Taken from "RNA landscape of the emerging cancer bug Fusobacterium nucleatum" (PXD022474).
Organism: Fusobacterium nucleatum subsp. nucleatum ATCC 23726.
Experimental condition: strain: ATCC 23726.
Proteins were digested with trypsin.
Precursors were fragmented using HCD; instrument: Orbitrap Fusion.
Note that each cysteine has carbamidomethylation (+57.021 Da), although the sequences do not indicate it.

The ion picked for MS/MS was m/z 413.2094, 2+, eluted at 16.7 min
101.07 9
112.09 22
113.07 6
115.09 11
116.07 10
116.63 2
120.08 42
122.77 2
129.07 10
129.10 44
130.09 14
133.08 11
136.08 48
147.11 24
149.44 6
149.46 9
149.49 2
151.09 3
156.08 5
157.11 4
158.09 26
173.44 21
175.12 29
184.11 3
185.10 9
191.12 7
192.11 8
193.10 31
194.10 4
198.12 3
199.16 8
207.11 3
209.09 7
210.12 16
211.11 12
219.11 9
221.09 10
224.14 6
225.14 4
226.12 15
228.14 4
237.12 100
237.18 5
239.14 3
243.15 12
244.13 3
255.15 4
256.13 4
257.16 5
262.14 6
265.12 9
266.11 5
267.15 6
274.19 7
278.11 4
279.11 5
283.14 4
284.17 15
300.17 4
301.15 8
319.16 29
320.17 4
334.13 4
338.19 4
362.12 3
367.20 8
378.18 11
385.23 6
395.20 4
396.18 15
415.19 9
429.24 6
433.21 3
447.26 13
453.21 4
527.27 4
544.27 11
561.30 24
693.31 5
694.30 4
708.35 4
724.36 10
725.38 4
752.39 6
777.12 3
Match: TYNKGDK [confident, 99%]
Modifications: none | Formula: C35H56N10O13 | Theoretical neutral mass: 824.4028 Da | Intensity explained: 39% | Cleavages seen: 6 of 6 | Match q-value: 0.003 | Taxon: Fusobacterium nucleatum | Termini: one end was not made by the enzyme
Peaks accounted for: 129.10 [y1-H2O], 130.09 [y1-NH3], 136.08 [imm Y], 147.11 [y1], 237.12 [a2], 244.13 [y2-H2O], 262.14 [y2], 265.12 [b2], 300.17 [NKG internal], 301.15 [y3-H2O], 319.16 [y3], 415.19 [NKGD internal], 429.24 [y4-H2O], 447.26 [y4], 544.27 [y5-NH3], 561.30 [y5], 724.36 [y6]